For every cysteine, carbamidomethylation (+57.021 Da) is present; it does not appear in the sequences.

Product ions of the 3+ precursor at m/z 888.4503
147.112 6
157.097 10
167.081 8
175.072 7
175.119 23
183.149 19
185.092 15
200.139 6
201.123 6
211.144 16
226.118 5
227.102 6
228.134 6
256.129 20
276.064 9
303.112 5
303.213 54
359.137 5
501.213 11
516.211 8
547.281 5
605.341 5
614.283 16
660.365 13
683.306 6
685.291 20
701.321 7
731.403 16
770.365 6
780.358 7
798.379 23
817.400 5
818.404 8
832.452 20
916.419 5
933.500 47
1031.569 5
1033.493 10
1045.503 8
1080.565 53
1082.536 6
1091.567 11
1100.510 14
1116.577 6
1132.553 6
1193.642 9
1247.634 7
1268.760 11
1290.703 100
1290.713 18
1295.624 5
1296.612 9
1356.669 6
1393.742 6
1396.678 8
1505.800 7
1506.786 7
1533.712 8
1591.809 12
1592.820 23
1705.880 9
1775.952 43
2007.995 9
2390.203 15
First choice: SSVPSPTCAALSSQPLFTTALEDKR
Confidence: secure
Modified residues: only the fixed ones | Molecular formula: C114H187N31O40S | Monoisotopic mass: 2662.3272 Da | Share of listed intensity explained: 59% | Backbone bonds with an ion: 15 of 24 | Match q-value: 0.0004 | Protein match: Eukaryotic translation initiation factor 4 gamma, 3 (Eif4g3, A0A8C2N0C6) | Taxon: Cricetulus griseus | Observed mass: 2662.329 Da | Residues whose order the peaks leave open: P4-T7, C8-L11, S13-Q14, E22-D23
Annotated peaks: 1290.703 y11 | 303.213 y2 | 1080.565 y9 | 933.500 y8 | 1592.820 y14 | 175.119 y1 | 832.452 y7 | 256.129 b3-H2O | 183.149 internal-PL-CO | 211.144 internal-PL | 731.403 y6 | 2390.203 y22 | 185.092 internal-PS | 660.365 y5 | 501.213 internal-PTCAA | 157.097 internal-PS-CO | 1193.642 y10 | 2007.995 y18 | 167.081 internal-PS-H2O | 1505.800 y13 | 175.072 b2 | 201.123 internal-LS | 547.281 y4 | 226.118 internal-QP | 359.137 internal-PTC | 303.112 internal-CAA

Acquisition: The sample was sourced from Cricetulus griseus. Conditions of this sample: strain: CHO cells; material: cells; extract: membrane fraction. Digest: trypsin. Instrument for these spectra: Q Exactive HF. Note that fragments of known charge are reported as if singly charged.